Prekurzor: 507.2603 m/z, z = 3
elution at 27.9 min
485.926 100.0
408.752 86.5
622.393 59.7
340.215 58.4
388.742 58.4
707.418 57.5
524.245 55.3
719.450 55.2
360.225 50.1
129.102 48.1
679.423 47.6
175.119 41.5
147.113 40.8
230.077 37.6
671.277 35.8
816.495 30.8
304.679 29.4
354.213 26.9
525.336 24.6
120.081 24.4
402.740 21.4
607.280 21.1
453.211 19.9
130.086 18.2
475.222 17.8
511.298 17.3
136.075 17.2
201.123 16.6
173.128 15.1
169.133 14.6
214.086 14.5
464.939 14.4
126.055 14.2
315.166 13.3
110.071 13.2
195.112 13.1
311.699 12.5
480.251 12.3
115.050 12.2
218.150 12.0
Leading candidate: RDLTQM(ox)ADELRR, low
Precursor neutral mass: 1518.759 Da
Identified fragments:
485.926 → precursor-CH4SO+++
175.119 → y1
Probably mixed in: GGDLM(ox)AYDR (2+, m/z 507.22): b2 115.050, b3 230.077, y3 453.211, y4 524.245, y5 671.277

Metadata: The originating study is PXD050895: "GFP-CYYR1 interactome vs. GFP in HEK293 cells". The sample was prepared from Homo sapiens. Sample conditions: strain: HEK293; material: cell lysate; extract: GFP-Trap affinity pull-down. The proteins underwent trypsin digestion. Peptides were fragmented with HCD and the spectra were recorded on Q Exactive HF-X.